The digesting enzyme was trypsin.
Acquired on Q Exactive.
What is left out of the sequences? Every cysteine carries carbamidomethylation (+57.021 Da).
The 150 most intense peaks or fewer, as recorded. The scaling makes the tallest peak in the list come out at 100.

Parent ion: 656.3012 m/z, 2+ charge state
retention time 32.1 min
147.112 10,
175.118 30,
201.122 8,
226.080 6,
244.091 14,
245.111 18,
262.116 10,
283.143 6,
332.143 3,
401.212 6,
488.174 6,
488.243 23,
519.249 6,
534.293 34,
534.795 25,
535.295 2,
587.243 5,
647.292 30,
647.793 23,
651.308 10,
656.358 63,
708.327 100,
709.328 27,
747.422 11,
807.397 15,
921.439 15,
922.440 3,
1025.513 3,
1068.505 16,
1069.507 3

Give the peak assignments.
175.12 -> y(1); 226.08 -> b(2)-H2O; 244.09 -> b(2); 262.12 -> internal FN; 401.21 -> y(3); 488.17 -> b(4)-NH3; 488.24 -> y(4); 587.24 -> b(5)-NH3; 647.29 -> p-H2O(2+); 647.79 -> p-H2O(2+)+i; 651.31 -> y(5); 708.33 -> y(6); 709.33 -> y(6)+i; 807.40 -> y(7); 921.44 -> y(8); 922.44 -> y(8)+i; 1068.51 -> y(9); 1069.51 -> y(9)+i

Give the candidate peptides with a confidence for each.
QDFNVGYSPER
Reliability: confident

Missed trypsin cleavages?
Count: 0.

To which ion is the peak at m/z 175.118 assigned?
The ion at m/z 175.118 is y(1), corresponding to the last residue (R), charge 1+.

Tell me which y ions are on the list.
y1, y3, y4, y5, y6, y7, y8 and y9.